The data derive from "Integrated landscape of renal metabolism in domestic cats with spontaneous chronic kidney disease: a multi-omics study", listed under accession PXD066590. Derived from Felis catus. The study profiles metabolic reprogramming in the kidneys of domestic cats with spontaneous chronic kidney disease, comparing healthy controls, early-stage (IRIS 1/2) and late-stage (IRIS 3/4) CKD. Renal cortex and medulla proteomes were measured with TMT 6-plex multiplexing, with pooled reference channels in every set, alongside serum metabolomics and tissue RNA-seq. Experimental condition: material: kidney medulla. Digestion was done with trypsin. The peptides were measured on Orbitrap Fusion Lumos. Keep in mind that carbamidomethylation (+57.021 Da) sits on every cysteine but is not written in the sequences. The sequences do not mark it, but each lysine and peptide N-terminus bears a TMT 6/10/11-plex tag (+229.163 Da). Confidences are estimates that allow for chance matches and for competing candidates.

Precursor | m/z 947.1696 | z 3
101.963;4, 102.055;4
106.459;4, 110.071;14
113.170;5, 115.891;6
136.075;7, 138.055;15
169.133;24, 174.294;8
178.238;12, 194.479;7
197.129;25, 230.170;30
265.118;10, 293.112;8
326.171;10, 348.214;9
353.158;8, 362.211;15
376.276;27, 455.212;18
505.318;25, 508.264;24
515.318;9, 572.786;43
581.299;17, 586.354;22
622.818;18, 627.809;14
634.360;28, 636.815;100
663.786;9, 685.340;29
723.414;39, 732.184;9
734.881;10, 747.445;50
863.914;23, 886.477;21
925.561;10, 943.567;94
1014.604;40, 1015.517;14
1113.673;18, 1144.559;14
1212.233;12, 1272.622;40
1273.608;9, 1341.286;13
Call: VWAHYEEQPVEEVAPVLEEK
Posterior probability: 0.99
Mods: only the fixed ones | Molecular formula: C125[13C]8H201N27[15N]2O39 | Calculated monoisotopic mass: 2838.4846 Da | From protein: Staphylococcal nuclease domain-containing protein (SND1, A0ABI7WSD9) | Protein positions: 657-676 | Species: Felis catus | Observed mass: 2838.487 Da
Peak labels: 636.815 (b8++) | 943.567 (y6) | 747.445 (y4) | 572.786 (b7++) | 1272.622 (b8) | 1014.604 (y7) | 723.414 (b4) | 230.170 (intact tag) | 685.340 (b9++) | 634.360 (y3) | 376.276 (y1) | 505.318 (y2) | 197.129 (internal PV) | 169.133 (internal PV-CO) | 508.264 (b6++) | 863.914 (b12++) | 586.354 (b3) | 886.477 (b5) | 455.212 (internal PVEE) | 1113.673 (y8) | 362.211 (b4++) | 110.071 (imm. H) | 1015.517 (b6) | 627.809 (b8-H2O++) | 1144.559 (b7) | 265.118 (internal YE-CO) | 734.881 (b10++) | 925.561 (y6-H2O) | 326.171 (internal PVE) | 515.318 (b2) | 293.112 (internal YE) | 136.075 (imm. Y) | 102.055 (imm. E)